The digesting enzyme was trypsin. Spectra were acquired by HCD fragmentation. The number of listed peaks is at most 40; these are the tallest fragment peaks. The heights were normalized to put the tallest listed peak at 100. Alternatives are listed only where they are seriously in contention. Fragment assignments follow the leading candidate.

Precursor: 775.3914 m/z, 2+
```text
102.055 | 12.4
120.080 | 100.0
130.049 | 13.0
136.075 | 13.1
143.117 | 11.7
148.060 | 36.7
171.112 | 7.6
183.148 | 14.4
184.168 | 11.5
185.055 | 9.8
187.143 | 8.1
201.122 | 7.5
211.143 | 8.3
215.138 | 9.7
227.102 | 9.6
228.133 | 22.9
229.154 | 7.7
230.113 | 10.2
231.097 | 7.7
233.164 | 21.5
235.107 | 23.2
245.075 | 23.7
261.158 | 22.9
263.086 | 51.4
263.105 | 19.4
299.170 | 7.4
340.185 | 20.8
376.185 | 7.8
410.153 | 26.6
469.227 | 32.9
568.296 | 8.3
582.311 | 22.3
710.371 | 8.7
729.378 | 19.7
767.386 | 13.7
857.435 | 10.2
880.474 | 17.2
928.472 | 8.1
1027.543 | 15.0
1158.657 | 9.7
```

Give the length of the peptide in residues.
14 amino acid residues.

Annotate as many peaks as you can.
102.06 is immonium E, 120.08 is immonium F, 130.05 is y1-H2O, 143.12 is a2, 148.06 is y1, 171.11 is b2, 183.15 is int(PI-CO), 211.14 is int(PI), 228.13 is b3, 233.16 is int(IF-CO), 245.08 is y2-H2O, 261.16 is int(IF), 263.09 is y2, 299.17 is b4, 340.19 is int(PIE), 376.19 is int(IFD), 410.15 is y3, 469.23 is int(PIEE), 582.31 is int(PIEEI), 729.38 is int(PIEEIF), 767.39 is b8, 880.47 is b9, 1027.54 is b10

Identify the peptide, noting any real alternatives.
1. AVGAPIEEIFIFDE (confidence 0.99)

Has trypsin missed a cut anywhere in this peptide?
Missed sites: 0.